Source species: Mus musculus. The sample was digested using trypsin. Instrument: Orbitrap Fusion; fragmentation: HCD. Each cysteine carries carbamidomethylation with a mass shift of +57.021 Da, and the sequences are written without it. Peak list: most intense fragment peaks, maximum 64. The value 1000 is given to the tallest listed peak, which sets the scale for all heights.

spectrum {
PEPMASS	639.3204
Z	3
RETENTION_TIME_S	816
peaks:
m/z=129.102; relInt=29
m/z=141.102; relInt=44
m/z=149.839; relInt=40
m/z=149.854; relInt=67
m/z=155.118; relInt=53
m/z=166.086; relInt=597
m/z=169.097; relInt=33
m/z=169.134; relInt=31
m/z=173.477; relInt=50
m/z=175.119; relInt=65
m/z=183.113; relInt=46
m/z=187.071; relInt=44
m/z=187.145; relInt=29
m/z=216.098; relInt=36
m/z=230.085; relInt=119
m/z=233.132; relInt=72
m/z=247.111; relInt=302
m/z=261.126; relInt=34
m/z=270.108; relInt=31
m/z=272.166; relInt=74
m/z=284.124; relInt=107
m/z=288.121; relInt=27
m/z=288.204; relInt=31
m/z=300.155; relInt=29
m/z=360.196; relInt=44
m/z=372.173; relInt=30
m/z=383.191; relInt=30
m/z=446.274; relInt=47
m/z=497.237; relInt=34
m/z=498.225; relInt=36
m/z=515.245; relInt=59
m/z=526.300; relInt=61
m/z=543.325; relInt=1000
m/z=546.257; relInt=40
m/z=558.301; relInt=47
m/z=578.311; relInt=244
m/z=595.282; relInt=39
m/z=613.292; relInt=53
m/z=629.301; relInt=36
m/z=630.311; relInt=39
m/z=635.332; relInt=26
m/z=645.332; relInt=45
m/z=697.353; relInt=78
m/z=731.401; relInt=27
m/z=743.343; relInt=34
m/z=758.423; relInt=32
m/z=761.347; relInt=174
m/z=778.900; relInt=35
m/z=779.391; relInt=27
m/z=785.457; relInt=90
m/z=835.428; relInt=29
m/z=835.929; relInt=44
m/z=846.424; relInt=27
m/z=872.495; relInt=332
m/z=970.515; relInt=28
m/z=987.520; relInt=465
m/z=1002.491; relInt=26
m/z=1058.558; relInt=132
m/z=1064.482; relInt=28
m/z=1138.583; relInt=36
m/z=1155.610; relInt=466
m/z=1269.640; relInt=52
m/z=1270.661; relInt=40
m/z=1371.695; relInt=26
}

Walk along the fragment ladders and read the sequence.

The precursor sits at m/z 639.3204 with charge 3+, so the neutral mass is 1914.939 Da.

y series, reading in from the C-terminus, initial value water plus a proton (19.018):
y1 175.119: +156.101 = R
y2 288.204: +113.085 = L/I
y4 446.274: +158.070 = tentatively A + S, or G + T, order unknown
y5 543.325: +97.051 = P
y 785.457: +242.132 = tentatively E + L/I, or K + N, order unknown
y 872.495: +87.038 = S
y 987.520: +115.025 = D
y 1058.558: +71.038 = A
y 1155.610: +97.052 = P
y 1269.640: +114.030 = N
MH+ - last y ion: 646.31 = an open gap

b ions in order from the N-terminus, measured from a proton (1.007):
b2 247.111: +246.104 = tentatively M(+15.99) + V, order unknown
b3 360.196: +113.085 = L/I
b 546.257: +186.061 = tentatively W, or A + D, or E + G, order unknown
b 761.347: +215.090 = tentatively N + T, or Q + S, order unknown

The complement of y 1269.640 lies 101.06 from b 546.257: T

Partial sequence: [246.104 Da]L[186.061 Da]TNPADS[242.132 Da]P[158.070 Da]LR. Read L as L or I.

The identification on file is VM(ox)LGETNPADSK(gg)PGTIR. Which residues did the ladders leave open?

246.104 = VM(ox) (calculated 246.104)
186.061 = GE (calculated 186.064)
242.132 = K(gg) (calculated 242.138)
158.070 = GT (calculated 158.069)
The peptide's calculated mass is 1914.947 Da.

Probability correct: 99%
Interpreted peaks: 175.119 is y1 | 288.204 is y2 | 446.274 is y4 | 543.325 is y5 | 272.166 is y5^2 | 785.457 is y6 | 872.495 is y7 | 987.520 is y8 | 1058.558 is y9 | 1155.610 is y10 | 578.311 is y10^2 | 1269.640 is y11 | 635.332 is y11^2 | 835.428 is y15^2 | 247.111 is b2 | 360.196 is b3 | 546.257 is b5 | 761.347 is b7 | 526.300 is y5-NH3 | 1138.583 is y10-NH3 | 183.113 is b2-CH4SO | 629.301 is b6-H2O | 697.353 is b7-CH4SO | 743.343 is b7-H2O | 141.102 is int PA-CO | 169.097 is int PA | 187.071 is int GE | 216.098 is int TN | 233.132 is int M(ox)L-CO | 261.126 is int M(ox)L | 270.108 is int GET-H2O | 284.124 is int PAD | 288.121 is int GET | 300.155 is int LGE | 613.292 is int PADSK(gg) | 835.929 is y15^2 M+1